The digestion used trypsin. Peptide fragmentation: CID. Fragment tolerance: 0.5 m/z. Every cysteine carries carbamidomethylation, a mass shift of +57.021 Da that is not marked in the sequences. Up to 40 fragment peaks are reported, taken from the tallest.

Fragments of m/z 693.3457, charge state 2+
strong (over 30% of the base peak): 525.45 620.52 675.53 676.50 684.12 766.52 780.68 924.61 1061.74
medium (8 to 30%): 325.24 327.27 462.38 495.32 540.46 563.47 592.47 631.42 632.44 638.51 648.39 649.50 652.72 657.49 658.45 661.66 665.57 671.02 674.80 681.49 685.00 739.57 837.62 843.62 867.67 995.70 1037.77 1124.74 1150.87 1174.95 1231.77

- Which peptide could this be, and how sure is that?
  1) M[+15.9949]NEQQTIEQIK[+8.0142] (near certain)

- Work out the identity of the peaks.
  684.12 → p-H2O++
525.45 → y4
995.70 → y8
867.67 → y7
739.57 → y6
638.51 → y5
1231.77 → b10
1124.74 → y9

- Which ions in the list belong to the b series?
  b10.

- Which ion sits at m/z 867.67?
  m/z 867.67 = y7; the last 7 residues (QTIEQIK), charge 1+.

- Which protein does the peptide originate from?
  Uncharacterized protein (NWMN_1768, A0A0H3KDM7), residues 1 to 11.